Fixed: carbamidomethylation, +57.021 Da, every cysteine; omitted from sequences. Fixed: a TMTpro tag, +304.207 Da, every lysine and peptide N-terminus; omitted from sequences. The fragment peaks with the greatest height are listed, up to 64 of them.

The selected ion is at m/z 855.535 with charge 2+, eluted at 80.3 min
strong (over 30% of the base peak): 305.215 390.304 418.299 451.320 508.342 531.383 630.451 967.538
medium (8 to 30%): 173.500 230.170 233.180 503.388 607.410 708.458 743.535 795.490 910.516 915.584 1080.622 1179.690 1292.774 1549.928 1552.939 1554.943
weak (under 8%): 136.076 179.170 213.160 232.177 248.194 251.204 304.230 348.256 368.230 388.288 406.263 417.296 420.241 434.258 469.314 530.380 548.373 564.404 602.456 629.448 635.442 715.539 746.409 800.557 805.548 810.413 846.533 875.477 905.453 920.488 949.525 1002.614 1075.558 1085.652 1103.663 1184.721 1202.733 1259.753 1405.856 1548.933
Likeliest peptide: LIVIGDSTVGK
Conf.: 0.99
Other possibilities: none close
Elemental formula: C65[13C]14H138N14[15N]4O22
Theoretical neutral mass: 1709.0584 Da
Bond coverage: 10 of 10
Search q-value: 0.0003
Source protein: small monomeric GTPase (Rab39a, D3ZZP2)
Neutral mass: 1709.055 Da
Residues the ladder does not order: none
Annotation: 418.299 -> b1; 531.383 -> b2; 630.451 -> b3; 508.342 -> y2; 967.538 -> y7; 390.304 -> a1; 305.215 -> tag ion; 451.320 -> y1; 743.535 -> b4; 795.490 -> y5; 1080.622 -> y8; 915.584 -> b6; 607.410 -> y3; 1179.690 -> y9; 503.388 -> a2; 910.516 -> y6; 1292.774 -> y10; 708.458 -> y4; 1085.652 -> b8-18; 1103.663 -> b8; 1002.614 -> b7; 800.557 -> b5; 602.456 -> a3; 1202.733 -> b9; 1184.721 -> b9-18; 846.533 -> prec-18^2; 949.525 -> y7-18; 715.539 -> a4; 213.160 -> internal-IV; 1259.753 -> b10
Probably mixed in: DGLAEDLGALK (2+, m/z 855.50): 564.404 -> y2; 635.442 -> y3; 805.548 -> y5; 905.453 -> b6; 1075.558 -> b8

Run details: Sample source (organism): Rattus norvegicus. Sample details: material: whole brain. Digestion: trypsin. Measured on Orbitrap Fusion (HCD).